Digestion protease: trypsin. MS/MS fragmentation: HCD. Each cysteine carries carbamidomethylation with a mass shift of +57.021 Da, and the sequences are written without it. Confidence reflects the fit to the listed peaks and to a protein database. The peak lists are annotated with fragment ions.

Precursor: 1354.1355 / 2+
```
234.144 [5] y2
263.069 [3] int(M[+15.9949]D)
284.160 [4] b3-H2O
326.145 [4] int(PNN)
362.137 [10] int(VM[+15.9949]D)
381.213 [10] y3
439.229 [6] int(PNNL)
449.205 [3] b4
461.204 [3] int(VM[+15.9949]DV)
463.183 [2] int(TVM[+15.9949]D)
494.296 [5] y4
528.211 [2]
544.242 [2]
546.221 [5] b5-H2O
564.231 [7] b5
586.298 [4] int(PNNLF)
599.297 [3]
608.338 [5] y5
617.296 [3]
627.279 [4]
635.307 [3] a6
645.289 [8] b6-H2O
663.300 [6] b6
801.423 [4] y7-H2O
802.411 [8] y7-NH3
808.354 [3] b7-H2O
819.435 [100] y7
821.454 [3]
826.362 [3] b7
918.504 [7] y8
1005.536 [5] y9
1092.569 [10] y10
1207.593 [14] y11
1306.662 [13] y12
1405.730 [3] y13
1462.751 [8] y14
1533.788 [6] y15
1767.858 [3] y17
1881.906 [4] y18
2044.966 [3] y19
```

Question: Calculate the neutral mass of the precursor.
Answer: The expression (m/z − 1.00728) × 2 evaluates to 2706.256 Da.

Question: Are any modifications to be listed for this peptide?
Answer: Yes, the peptide has oxidation on M4 and oxidation on M10.

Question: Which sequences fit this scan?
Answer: TTVM[+15.9949]DVYNSM[+15.9949]AGVVDSSVPNNLFSK
Conf.: 0.99

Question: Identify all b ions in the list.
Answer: b4, b5, b6 and b7.